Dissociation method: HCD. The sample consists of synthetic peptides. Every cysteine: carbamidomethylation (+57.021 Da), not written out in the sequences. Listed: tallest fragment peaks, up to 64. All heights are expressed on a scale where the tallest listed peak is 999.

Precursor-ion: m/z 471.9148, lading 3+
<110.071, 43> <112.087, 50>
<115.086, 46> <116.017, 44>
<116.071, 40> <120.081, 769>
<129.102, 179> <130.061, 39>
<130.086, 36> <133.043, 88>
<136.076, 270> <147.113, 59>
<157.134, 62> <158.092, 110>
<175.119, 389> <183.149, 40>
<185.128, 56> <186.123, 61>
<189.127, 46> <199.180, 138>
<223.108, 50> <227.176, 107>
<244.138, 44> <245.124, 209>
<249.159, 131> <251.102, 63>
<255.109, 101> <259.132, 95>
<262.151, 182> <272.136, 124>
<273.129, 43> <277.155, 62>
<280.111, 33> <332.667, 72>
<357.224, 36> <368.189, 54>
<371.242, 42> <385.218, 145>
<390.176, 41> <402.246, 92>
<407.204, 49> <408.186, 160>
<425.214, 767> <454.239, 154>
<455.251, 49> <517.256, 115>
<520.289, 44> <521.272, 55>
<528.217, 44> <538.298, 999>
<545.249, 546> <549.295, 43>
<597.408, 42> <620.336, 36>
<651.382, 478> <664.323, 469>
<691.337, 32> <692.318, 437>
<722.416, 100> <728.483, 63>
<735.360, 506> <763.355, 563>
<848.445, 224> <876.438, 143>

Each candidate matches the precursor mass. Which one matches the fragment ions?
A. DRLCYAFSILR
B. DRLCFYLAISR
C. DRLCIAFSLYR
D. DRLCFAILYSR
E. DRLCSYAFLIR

Candidate D.

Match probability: 99%
Peaks accounted for:
  538.298 y4+
  120.081 imm. F
  425.214 y3+
  763.355 b6+
  545.249 b4+
  735.360 a6+
  651.382 y5+
  664.323 a5+
  692.318 b5+
  175.119 y1+
  136.076 imm. Y
  848.445 a7+
  245.124 y2-NH3+
  262.151 y2+
  408.186 y3-NH3+
  385.218 b3+
  876.438 b7+
  199.180 int(IL-CO)
  249.159 int(LY-CO)
  272.136 b2+
  517.256 a4+
  158.092 y1-NH3+
  227.176 int(IL)
  255.109 b2-NH3+
  722.416 y6+
  133.043 imm. C(cam)
  251.102 int(YS)
  157.134 int(AI-CO)
  277.155 int(LY)
  185.128 int(AI)
  521.272 y4-NH3+
  368.189 b3-NH3+
  112.087 imm. R-NH3
  223.108 int(YS-CO)
  407.204 y3-H2O+
  244.138 a2+
  520.289 y4-H2O+
  273.129 b4++
  357.224 a3+